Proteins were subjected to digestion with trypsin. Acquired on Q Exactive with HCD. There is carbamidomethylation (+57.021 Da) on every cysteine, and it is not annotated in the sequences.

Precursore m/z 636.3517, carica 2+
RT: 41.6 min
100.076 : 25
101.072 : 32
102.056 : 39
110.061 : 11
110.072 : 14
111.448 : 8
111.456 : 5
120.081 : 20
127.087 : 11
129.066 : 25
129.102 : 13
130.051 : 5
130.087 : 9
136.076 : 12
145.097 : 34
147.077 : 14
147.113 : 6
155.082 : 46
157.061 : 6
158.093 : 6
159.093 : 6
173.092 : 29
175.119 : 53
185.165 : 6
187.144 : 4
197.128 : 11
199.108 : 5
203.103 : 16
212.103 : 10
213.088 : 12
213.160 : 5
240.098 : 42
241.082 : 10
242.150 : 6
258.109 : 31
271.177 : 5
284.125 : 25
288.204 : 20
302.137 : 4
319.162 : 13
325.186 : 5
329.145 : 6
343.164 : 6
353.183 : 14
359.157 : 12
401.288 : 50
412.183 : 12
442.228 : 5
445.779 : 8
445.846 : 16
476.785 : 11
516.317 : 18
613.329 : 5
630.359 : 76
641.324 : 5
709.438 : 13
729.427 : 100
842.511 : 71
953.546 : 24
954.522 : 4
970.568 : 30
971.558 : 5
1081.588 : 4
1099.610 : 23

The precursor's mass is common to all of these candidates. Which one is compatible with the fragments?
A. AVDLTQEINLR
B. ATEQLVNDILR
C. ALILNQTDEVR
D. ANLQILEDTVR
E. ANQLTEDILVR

Answer B: ATEQLVNDILR. Matching b and y ions: 2 for A, 11 for B, 1 for C, 1 for D and 1 for E.

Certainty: 0.99
Interpreted peaks:
  101.072 immonium Q
  102.056 immonium E
  145.097 a(2)
  155.082 b(2)-H2O
  158.093 y(1)-NH3
  173.092 b(2)
  175.119 y(1)
  185.165 int. LV-CO
  213.160 int. LV
  240.098 int. EQ-H2O
  242.150 int. QL
  258.109 int. EQ
  271.177 y(2)-NH3
  284.125 b(3)-H2O
  288.204 y(2)
  302.137 b(3)
  329.145 int. VND
  343.164 int. NDI
  359.157 int. TEQ
  401.288 y(3)
  412.183 b(4)-H2O
  442.228 int. LVND
  476.785 y(8)-H2O^2
  516.317 y(4)
  613.329 y(5)-NH3
  630.359 y(5)
  729.427 y(6)
  842.511 y(7)
  953.546 y(8)-NH3
  970.568 y(8)
  1099.610 y(9)